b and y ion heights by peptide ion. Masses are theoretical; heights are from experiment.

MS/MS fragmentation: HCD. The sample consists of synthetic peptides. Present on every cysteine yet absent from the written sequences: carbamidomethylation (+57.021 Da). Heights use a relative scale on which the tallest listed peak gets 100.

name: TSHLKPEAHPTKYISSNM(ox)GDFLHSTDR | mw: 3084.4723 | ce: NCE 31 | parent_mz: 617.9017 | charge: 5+
| m/z | Rel. Int. [%] | Annotation |
| --- | --- | --- |
| 175.119 | 37 | y1 |
| 189.087 | 8 | b2 |
| 284.166 | 3 | b5++ |
| 308.146 | 67 | y5++ |
| 326.146 | 49 | b3 |
| 364.688 | 13 | y6++ |
| 391.194 | 14 | y3 |
| 398.845 | 3 | y10+++ |
| 436.859 | 4 | y11+++ |
| 438.222 | 24 | y7++ |
| 439.230 | 35 | b4 |
| 443.242 | 3 | b12+++ |
| 465.870 | 3 | y12+++ |
| 478.226 | 100 | y4 |
| 494.881 | 5 | y13+++ |
| 495.736 | 10 | y8++ |
| 497.597 | 8 | b13+++ |
| 501.262 | 50 | b9++ |
| 524.246 | 55 | y9++ |
| 532.575 | 3 | y14+++ |
| 535.291 | 17 | b14+++ |
| 564.302 | 11 | b15+++ |
| 567.325 | 12 | b5 |
| 593.313 | 6 | b16+++ |
| 597.764 | 35 | y10++ |
| 600.312 | 12 | b11++ |
| 615.284 | 94 | y5 |
| 629.628 | 5 | y16+++ |
| 654.786 | 29 | y11++ |
| 663.311 | 6 | y17+++ |
| 664.359 | 20 | b12++ |
| 695.662 | 36 | y18+++ |
| 698.302 | 30 | y12++ |
| 728.369 | 23 | y6 |
| 737.688 | 24 | b20+++ |
| 741.348 | 5 | y19+++ |
| 741.818 | 52 | y13++ |
| 745.891 | 15 | b13++ |
| 786.711 | 6 | b21+++ |
| 793.420 | 16 | b7 |
| 798.360 | 12 | y14++ |
| 802.433 | 11 | b14++ |
| 840.392 | 16 | y22+++ |
| 864.457 | 6 | b8 |
| 875.437 | 16 | y7 |
| 879.891 | 11 | y15++ |
| 943.939 | 5 | y16++ |
| 946.487 | 5 | b17++ |
| 990.464 | 7 | y8 |
| 1001.516 | 12 | b9 |
| 1047.485 | 13 | y9 |

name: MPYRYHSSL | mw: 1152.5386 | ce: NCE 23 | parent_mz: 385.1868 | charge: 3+
| m/z | Rel. Int. [%] | Annotation |
| --- | --- | --- |
| 110.071 | 1 | imm H |
| 132.102 | 5 | y1 |
| 219.134 | 3 | y2 |
| 306.166 | 1 | y3 |
| 424.697 | 3 | b6++ |
| 443.225 | 1 | y4 |
| 463.230 | 4 | y7++ |
| 468.213 | 3 | b7++ |
| 511.756 | 100 | y8++ |
| 762.389 | 1 | y6 |
| 925.453 | 3 | y7 |

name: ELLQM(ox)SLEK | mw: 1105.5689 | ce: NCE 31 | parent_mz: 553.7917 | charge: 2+
| m/z | Rel. Int. [%] | Annotation |
| --- | --- | --- |
| 147.113 | 26 | y1 |
| 243.134 | 55 | b2 |
| 276.155 | 21 | y2 |
| 356.218 | 4 | b3 |
| 376.186 | 14 | y6++ |
| 389.239 | 10 | y3 |
| 432.728 | 38 | y7++ |
| 476.271 | 42 | y4 |
| 489.270 | 3 | y8++ |
| 623.307 | 93 | y5 |
| 718.344 | 4 | b6 |
| 751.365 | 100 | y6 |
| 864.450 | 95 | y7 |
| 977.534 | 2 | y8 |

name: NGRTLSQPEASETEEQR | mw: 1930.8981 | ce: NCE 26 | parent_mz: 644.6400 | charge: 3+
| m/z | Rel. Int. [%] | Annotation |
| --- | --- | --- |
| 175.119 | 3 | y1 |
| 271.656 | 1 | b5++ |
| 303.178 | 6 | y2 |
| 315.172 | 2 | b6++ |
| 328.173 | 1 | b3 |
| 331.659 | 1 | y5++ |
| 379.201 | 9 | b7++ |
| 427.728 | 7 | b8++ |
| 429.220 | 1 | b4 |
| 432.220 | 5 | y3 |
| 439.696 | 3 | y7++ |
| 475.215 | 3 | y8++ |
| 492.249 | 20 | b9++ |
| 527.767 | 15 | b10++ |
| 542.305 | 9 | b5 |
| 561.263 | 10 | y4 |
| 571.283 | 5 | b11++ |
| 588.262 | 74 | y10++ |
| 629.337 | 10 | b6 |
| 635.805 | 2 | b12++ |
| 662.310 | 32 | y5 |
| 686.329 | 2 | b13++ |
| 757.395 | 100 | b7 |
| 791.353 | 16 | y6 |
| 878.385 | 40 | y7 |
| 879.400 | 13 | b16++ |
| 949.422 | 37 | y8 |
| 983.490 | 7 | b9 |
| 1054.528 | 6 | b10 |
| 1078.465 | 7 | y9 |
| 1141.560 | 1 | b11 |
| 1175.517 | 23 | y10 |
| 1270.602 | 1 | b12 |

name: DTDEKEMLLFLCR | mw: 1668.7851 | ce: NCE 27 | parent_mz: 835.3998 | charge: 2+
| m/z | Rel. Int. [%] | Annotation |
| --- | --- | --- |
| 175.119 | 28 | y1 |
| 217.082 | 12 | b2 |
| 332.109 | 24 | b3 |
| 335.150 | 19 | y2 |
| 448.234 | 33 | y3 |
| 461.151 | 26 | b4 |
| 589.246 | 9 | b5 |
| 595.302 | 61 | y4 |
| 605.328 | 38 | y9++ |
| 669.849 | 54 | y10++ |
| 708.386 | 63 | y5 |
| 718.289 | 31 | b6 |
| 727.363 | 30 | y11++ |
| 777.886 | 57 | y12++ |
| 821.470 | 43 | y6 |
| 849.329 | 18 | b7 |
| 952.511 | 78 | y7 |
| 962.414 | 19 | b8 |
| 1075.498 | 14 | b9 |
| 1081.553 | 100 | y8 |
| 1209.648 | 27 | y9 |
| 1222.566 | 7 | b10 |

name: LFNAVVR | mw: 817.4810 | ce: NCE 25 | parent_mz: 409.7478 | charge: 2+
| m/z | Rel. Int. [%] | Annotation |
| --- | --- | --- |
| 175.119 | 5 | y1 |
| 222.650 | 1 | y4++ |
| 261.160 | 17 | b2 |
| 274.187 | 5 | y2 |
| 279.672 | 1 | y5++ |
| 353.206 | 2 | y6++ |
| 373.256 | 9 | y3 |
| 375.203 | 4 | b3 |
| 444.293 | 17 | y4 |
| 446.240 | 1 | b4 |
| 545.308 | 1 | b5 |
| 558.336 | 100 | y5 |
| 644.377 | 1 | b6 |
| 705.404 | 23 | y6 |

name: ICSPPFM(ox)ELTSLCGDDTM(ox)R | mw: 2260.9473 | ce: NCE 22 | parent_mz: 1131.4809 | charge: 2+
| m/z | Rel. Int. [%] | Annotation |
| --- | --- | --- |
| 274.122 | 2 | b2 |
| 361.154 | 2 | b3 |
| 423.202 | 2 | y3 |
| 538.229 | 2 | y4 |
| 702.328 | 2 | b6 |
| 710.277 | 9 | y6 |
| 849.363 | 4 | b7 |
| 870.308 | 15 | y7 |
| 902.881 | 1 | y15++ |
| 951.408 | 100 | y16++ |
| 978.406 | 2 | b8 |
| 983.392 | 6 | y8 |
| 994.924 | 45 | y17++ |
| 1070.424 | 14 | y9 |
| 1074.939 | 2 | y18++ |
| 1091.490 | 10 | b9 |
| 1171.472 | 11 | y10 |
| 1192.538 | 6 | b10 |
| 1279.570 | 2 | b11 |
| 1284.556 | 4 | y11 |
| 1392.654 | 4 | b12 |
| 1413.599 | 5 | y12 |

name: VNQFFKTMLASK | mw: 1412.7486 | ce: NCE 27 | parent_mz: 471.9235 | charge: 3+
| m/z | Rel. Int. [%] | Annotation |
| --- | --- | --- |
| 147.113 | 8 | y1 |
| 209.637 | 1 | y4++ |
| 214.119 | 11 | b2 |
| 234.145 | 14 | y2 |
| 305.182 | 12 | y3 |
| 325.681 | 1 | y6++ |
| 342.177 | 4 | b3 |
| 389.728 | 6 | y7++ |
| 418.266 | 14 | y4 |
| 463.262 | 10 | y8++ |
| 489.246 | 3 | b4 |
| 536.797 | 20 | y9++ |
| 549.307 | 8 | y5 |
| 600.826 | 24 | y10++ |
| 634.329 | 3 | b11++ |
| 636.314 | 2 | b5 |
| 650.354 | 36 | y6 |
| 657.847 | 100 | y11++ |
| 778.449 | 10 | y7 |
| 865.457 | 1 | b7 |
| 925.518 | 13 | y8 |
| 1072.586 | 10 | y9 |

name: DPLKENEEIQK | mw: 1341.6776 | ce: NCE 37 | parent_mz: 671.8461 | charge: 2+
| m/z | Rel. Int. [%] | Annotation |
| --- | --- | --- |
| 147.113 | 57 | y1 |
| 213.087 | 100 | b2 |
| 275.171 | 54 | y2 |
| 326.171 | 44 | b3 |
| 388.255 | 39 | y3 |
| 413.701 | 5 | b7++ |
| 454.266 | 12 | b4 |
| 478.222 | 8 | b8++ |
| 509.264 | 37 | y8++ |
| 517.298 | 20 | y4 |
| 565.806 | 15 | y9++ |
| 583.309 | 20 | b5 |
| 614.333 | 52 | y10++ |
| 646.341 | 12 | y5 |
| 697.352 | 11 | b6 |
| 760.384 | 38 | y6 |
| 826.394 | 19 | b7 |
| 889.426 | 72 | y7 |
| 955.437 | 27 | b8 |
| 1017.521 | 67 | y8 |
| 1068.521 | 8 | b9 |
| 1130.605 | 19 | y9 |
| 1196.579 | 2 | b10 |

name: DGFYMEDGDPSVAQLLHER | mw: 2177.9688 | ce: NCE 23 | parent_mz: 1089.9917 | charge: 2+
| m/z | Rel. Int. [%] | Annotation |
| --- | --- | --- |
| 175.119 | 8 | y1 |
| 304.162 | 4 | y2 |
| 320.124 | 8 | b3 |
| 441.220 | 14 | y3 |
| 483.187 | 9 | b4 |
| 554.305 | 5 | y4 |
| 614.228 | 8 | b5 |
| 667.389 | 4 | y5 |
| 743.271 | 15 | b6 |
| 795.447 | 3 | y6 |
| 848.902 | 5 | y15++ |
| 858.297 | 19 | b7 |
| 866.484 | 12 | y7 |
| 930.433 | 10 | y16++ |
| 1030.346 | 64 | b9 |
| 1032.478 | 23 | y18++ |
| 1149.637 | 100 | y10 |
| 1264.664 | 4 | y11 |
| 1321.686 | 20 | y12 |